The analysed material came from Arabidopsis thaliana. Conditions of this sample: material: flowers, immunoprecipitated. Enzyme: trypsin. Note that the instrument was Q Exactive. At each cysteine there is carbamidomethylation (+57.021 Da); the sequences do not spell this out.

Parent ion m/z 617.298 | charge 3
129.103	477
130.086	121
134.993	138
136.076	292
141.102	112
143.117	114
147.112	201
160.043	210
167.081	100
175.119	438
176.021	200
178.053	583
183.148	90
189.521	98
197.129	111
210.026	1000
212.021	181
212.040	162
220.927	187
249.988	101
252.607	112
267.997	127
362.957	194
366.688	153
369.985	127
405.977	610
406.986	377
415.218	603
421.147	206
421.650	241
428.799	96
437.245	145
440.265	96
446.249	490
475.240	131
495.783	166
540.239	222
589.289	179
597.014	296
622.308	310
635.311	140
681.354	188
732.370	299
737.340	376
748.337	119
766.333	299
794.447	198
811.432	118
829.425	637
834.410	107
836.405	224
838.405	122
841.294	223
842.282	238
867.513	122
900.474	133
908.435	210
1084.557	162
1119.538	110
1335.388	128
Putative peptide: HTATEPEPSAPPLEMSR
Probability: 90%
Molecular formula: C78H124N22O28S
Theoretical neutral mass: 1848.8676 Da
Explained intensity: 23%
Bonds covered: 7 of 16
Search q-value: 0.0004
Observed mass: 1848.872 Da
Annotation: y1 175.119 | y5 635.311 | y6 732.370 | y6++ 366.688 | y7 829.425 | y7++ 415.218 | y8 900.474 | y10 1084.557 | b5 540.239 | b7 766.333 | b7-H2O 748.337
Likely interfering peptide: CENHNADVAVDFYHR, 3+, precursor 616.27. Ions: y3 475.240 | y4 622.308 | y5 737.340 | y6 836.405 | b7 841.294